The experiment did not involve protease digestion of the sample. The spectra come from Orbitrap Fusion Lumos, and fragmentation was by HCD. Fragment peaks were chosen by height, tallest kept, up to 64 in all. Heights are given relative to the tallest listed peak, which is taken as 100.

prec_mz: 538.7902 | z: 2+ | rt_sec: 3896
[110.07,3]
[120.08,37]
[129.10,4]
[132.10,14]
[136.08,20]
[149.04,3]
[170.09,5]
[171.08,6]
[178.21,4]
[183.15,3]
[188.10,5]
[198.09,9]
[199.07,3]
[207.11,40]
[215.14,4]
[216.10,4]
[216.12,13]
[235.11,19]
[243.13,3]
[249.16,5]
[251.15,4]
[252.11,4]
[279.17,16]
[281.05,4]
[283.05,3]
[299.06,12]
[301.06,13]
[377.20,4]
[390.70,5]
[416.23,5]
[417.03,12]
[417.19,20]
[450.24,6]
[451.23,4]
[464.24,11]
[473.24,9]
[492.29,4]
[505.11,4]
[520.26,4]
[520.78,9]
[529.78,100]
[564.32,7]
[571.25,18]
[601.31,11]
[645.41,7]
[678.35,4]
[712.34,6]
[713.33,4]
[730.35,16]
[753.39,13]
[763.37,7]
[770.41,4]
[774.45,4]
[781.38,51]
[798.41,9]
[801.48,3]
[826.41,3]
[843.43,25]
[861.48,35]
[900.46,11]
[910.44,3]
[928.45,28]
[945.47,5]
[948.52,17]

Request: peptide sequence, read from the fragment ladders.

A precursor at m/z 538.7902 with charge 2+ means a neutral mass of 1075.566 Da.

The y ions, taken from the C-terminus, build up from water plus a proton (19.018):
y1 132.10: +113.08 = L/I
y2 279.17: +147.07 = F
y? 645.41: +366.24 = a gap, not read here
y? 774.45: +129.04 = E
y? 861.48: +87.03 = S
y? 948.52: +87.04 = S
Interval from the last y ion to the full peptide (MH+): 128.05 = Q

b ladder from the N-terminus, baseline proton = 1.007:
b2 216.10: +215.09 = a gap that fits N + T, or Q + S (order open)
b? 798.41: +582.31 = a gap, not read here
b? 945.47: +147.06 = F
Between the last b ion and the whole peptide (MH+ - H2O): 113.09 = L/I

Sequence with mass gaps: QSSE[366.24 Da]FL. Leu and Ile weigh the same, so both are written L.

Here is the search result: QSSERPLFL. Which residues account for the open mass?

RPL accounts for the 366.24 gap (calc. 366.238).
The whole peptide comes to 1075.566 Da, against 1075.566 measured.

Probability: 99%
Assignments:
m/z 120.08: immonium F
m/z 132.10: y1
m/z 188.10: a2
m/z 198.09: b2-H2O
m/z 199.07: b2-NH3
m/z 216.10: b2
m/z 279.17: y2
m/z 390.70: b7-H2O++
m/z 464.24: b8-H2O++
m/z 473.24: b8++
m/z 529.78: p-H2O++
m/z 571.25: b5-NH3
m/z 645.41: y5
m/z 770.41: a7
m/z 774.45: y6
m/z 781.38: b7-NH3
m/z 798.41: b7
m/z 861.48: y7
m/z 928.45: b8-NH3
m/z 945.47: b8
m/z 948.52: y8